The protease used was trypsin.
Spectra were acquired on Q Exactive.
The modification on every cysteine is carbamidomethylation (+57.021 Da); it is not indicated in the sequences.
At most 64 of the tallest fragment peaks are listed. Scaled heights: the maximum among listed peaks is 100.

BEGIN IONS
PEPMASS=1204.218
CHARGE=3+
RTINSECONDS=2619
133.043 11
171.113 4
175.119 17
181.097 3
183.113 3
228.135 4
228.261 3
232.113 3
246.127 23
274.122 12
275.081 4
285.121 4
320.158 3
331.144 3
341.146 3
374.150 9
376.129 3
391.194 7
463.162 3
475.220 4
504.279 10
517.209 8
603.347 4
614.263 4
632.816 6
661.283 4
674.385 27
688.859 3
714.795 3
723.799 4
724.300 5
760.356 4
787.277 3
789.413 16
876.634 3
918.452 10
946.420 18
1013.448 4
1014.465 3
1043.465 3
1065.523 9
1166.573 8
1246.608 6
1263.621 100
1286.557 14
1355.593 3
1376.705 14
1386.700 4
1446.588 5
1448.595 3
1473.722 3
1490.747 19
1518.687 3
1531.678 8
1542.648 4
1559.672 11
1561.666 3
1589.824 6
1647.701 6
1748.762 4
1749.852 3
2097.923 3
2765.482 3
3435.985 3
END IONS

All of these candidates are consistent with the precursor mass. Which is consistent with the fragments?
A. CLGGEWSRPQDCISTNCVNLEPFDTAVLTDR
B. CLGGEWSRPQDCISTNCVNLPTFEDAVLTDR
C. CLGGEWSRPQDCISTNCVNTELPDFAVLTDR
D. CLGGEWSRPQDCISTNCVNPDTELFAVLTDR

Pick B, CLGGEWSRPQDCISTNCVNLPTFEDAVLTDR.

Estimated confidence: 0.99
Assignments:
133.043  a(1)
171.113  internal LG
175.119  y(1)
228.135  internal NL
246.127  a(2)
274.122  b(2)
275.081  internal NC
331.144  b(3)
341.146  internal PQD
374.150  internal NCV
376.129  internal TNC
391.194  y(3)
463.162  internal STNC
475.220  internal PTFE
504.279  y(4)
517.209  b(5)
603.347  y(5)
614.263  internal PQDCI
661.283  internal PTFEDA
674.385  y(6)
688.859  y(12)++
714.795  b(12)-H2O++
723.799  b(12)++
724.300  b(12)++ isotope
789.413  y(7)
918.452  y(8)
946.420  b(8)
1043.465  b(9)
1065.523  y(9)
1166.573  y(10)
1263.621  y(11)
1286.557  b(11)
1376.705  y(12)
1446.588  b(12)
1473.722  y(13)-NH3
1490.747  y(13)
1531.678  a(13)
1542.648  b(13)-NH3
1559.672  b(13)
1589.824  y(14)
1749.852  y(15)